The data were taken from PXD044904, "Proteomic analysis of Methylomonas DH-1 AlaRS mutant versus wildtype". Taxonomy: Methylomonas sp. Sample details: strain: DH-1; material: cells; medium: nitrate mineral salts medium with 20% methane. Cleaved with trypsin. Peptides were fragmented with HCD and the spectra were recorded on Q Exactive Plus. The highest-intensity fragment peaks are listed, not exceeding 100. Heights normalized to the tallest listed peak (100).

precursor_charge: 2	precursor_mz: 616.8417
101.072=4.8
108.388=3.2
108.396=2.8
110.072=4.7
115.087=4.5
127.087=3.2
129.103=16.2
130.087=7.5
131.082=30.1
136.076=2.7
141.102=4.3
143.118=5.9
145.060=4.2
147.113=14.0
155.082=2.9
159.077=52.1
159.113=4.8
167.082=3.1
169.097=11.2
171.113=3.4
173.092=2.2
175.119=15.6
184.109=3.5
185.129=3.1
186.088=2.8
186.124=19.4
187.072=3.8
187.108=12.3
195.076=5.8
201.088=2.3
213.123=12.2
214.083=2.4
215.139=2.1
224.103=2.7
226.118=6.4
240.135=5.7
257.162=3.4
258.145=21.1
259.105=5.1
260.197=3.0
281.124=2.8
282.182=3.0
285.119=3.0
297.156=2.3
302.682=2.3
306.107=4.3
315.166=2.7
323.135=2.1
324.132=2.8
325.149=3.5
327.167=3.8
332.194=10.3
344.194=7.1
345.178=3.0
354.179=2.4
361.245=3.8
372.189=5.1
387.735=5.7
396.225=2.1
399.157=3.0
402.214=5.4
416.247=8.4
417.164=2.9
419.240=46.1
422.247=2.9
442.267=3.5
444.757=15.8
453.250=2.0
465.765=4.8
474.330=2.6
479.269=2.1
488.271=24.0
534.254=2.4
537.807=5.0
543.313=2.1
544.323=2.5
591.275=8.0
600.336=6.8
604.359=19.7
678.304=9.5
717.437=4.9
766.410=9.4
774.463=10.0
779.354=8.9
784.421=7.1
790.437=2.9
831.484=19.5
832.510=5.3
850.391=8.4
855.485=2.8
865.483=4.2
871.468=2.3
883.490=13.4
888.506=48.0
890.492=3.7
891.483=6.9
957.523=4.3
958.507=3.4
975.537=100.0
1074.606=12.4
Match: SAVSGGGLK(+57.02)PFR (90%)
Molecular formula: C54H89N17O16
Calculated monoisotopic mass: 1231.6673 Da
Observed mass: 1231.669 Da
Order taken from the database: S1-A2, P10-F11
Peak assignments: 131.082 (a(2)), 143.118 (int AV-CO), 145.060 (int SG), 159.077 (b(2)), 159.113 (int VS-CO), 169.097 (int VS-H2O), 171.113 (int AV), 175.119 (y(1)), 187.108 (int VS), 240.135 (b(3)-H2O), 258.145 (b(3)), 259.105 (int SGGG), 315.166 (int AVSG), 327.167 (b(4)-H2O), 345.178 (b(4)), 387.735 (y(6)^2+), 402.214 (y(3)-NH3), 416.247 (y(7)^2+), 419.240 (y(3)), 444.757 (y(8)^2+), 479.269 (y(9)-H2O^2+), 488.271 (y(9)^2+), 537.807 (y(10)^2+), 604.359 (y(4)), 717.437 (y(5)), 774.463 (y(6)), 831.484 (y(7)), 888.506 (y(8)), 957.523 (y(9)-H2O), 958.507 (y(9)-NH3), 975.537 (y(9)), 1074.606 (y(10))